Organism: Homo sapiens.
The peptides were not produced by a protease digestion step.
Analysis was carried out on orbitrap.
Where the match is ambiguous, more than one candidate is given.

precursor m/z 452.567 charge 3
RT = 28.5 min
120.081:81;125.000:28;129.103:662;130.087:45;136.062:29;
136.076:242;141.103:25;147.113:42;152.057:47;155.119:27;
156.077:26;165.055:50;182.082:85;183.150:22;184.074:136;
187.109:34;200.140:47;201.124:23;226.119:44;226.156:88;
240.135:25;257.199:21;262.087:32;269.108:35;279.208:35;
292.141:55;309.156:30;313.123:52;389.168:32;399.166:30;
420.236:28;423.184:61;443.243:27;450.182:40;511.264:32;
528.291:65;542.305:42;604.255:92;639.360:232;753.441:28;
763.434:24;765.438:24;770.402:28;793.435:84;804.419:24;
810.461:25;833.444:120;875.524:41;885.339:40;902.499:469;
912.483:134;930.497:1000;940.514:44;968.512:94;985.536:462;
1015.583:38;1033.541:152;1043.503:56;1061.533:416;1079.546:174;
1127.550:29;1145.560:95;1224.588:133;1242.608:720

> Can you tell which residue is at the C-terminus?
The residue is tyrosine (Y).

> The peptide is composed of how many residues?
It contains 11 residues.

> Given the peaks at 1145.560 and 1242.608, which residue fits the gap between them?
Between the peaks lies a gap of 97.048, matching proline (P), for which the residue mass is 97.053.

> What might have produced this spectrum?
IPQREKPGHMY
Posterior probability: 99%

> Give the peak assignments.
[(1242.61, "y10"), (136.08, "imm(Y)"), (639.36, "int(PQREK)"), (1224.59, "y10-H2O"), (1145.56, "y9"), (604.26, "y5"), (182.08, "y1"), (423.18, "int(PGHM)"), (292.14, "int(PGH)"), (313.12, "y2"), (542.31, "int(QREK)"), (450.18, "y3"), (511.26, "int(PQRE)"), (1127.55, "y9-H2O"), (420.24, "int(KPGH)"), (183.15, "a2")]

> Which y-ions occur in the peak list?
y1, y2, y3, y5, y9 and y10.